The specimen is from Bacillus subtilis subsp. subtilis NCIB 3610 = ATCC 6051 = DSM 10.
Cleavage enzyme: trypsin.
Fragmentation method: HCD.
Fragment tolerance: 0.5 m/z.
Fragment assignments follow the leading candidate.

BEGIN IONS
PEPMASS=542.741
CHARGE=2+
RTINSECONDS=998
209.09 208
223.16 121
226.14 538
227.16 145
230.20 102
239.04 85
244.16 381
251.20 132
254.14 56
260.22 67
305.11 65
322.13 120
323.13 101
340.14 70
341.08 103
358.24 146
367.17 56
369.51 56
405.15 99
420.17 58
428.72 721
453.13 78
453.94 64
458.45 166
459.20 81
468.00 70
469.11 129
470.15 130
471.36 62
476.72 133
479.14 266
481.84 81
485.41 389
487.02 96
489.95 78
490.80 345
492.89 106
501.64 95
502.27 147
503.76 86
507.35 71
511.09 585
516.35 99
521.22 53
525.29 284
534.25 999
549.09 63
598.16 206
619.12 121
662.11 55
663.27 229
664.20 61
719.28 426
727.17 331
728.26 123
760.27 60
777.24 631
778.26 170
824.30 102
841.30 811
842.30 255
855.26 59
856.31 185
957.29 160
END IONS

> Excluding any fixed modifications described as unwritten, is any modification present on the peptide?
Yes, the peptide bears oxidation on M6.

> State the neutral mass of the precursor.
The neutral mass is 1083.467 Da, from (m/z − 1.00728) × 2.

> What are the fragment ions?
m/z 322.13: y2 +FR
m/z 469.11: y3 +M(ox)
m/z 727.17: y5 +EE
m/z 841.30: y6 +N
m/z 485.41: y7²⁺ +K
m/z 244.16: b2 +DK
m/z 358.24: b3 +N
m/z 487.02: b4 +E
m/z 305.11: y2-NH3
m/z 824.30: y6-NH3
m/z 226.14: b2-H2O
m/z 340.14: b3-H2O
m/z 341.08: b3-NH3
m/z 470.15: b4-NH3
m/z 598.16: y4 or b5-H2O
m/z 728.26: y5 13C
m/z 842.30: y6 13C

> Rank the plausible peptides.
DKNEEM(ox)FR
Probability correct: 0.99
Could also be: none close

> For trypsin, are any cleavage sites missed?
1, located after K2.